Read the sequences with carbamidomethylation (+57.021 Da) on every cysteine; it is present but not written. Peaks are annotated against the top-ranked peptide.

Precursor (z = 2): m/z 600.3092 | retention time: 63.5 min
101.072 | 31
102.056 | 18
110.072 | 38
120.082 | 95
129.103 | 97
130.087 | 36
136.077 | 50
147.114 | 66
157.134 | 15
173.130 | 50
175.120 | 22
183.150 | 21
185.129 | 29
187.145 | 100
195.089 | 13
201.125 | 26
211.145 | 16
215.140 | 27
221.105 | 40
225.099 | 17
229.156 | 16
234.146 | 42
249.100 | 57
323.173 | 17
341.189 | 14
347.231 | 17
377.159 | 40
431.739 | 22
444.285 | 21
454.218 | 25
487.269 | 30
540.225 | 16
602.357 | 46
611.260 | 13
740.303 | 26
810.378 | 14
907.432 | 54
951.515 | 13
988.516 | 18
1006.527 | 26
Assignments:
- y1-H2O, 129.103
- y1, 147.114
- b2, 249.100
- immonium Y, 136.077
- y2, 234.146
- a2, 221.105
- b3, 377.159
- immonium H, 110.072
- y1-NH3, 130.087
- immonium Q, 101.072
- b6, 740.303
- immonium E, 102.056
- y3, 347.231
- b4, 540.225
- y8, 951.515
- b5, 611.260
First choice: [Gln->pyro-Glu]-QHQYAEILSK - secure, 99%
PTMs: cyclisation to pyroglutamate on the N-terminus; Chemical formula: C54H82N14O17; Monoisotopic mass: 1198.5982 Da; Mass error: +4.7 ppm; Backbone bonds with an ion: 8 of 9; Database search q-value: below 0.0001; Protein's organism: Candida albicans

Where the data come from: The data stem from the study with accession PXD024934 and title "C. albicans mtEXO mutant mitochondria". The sample analysed here came from Candida albicans. Enzymatic digestion was performed using trypsin. How were the spectra acquired? On LTQ Orbitrap Elite, using HCD.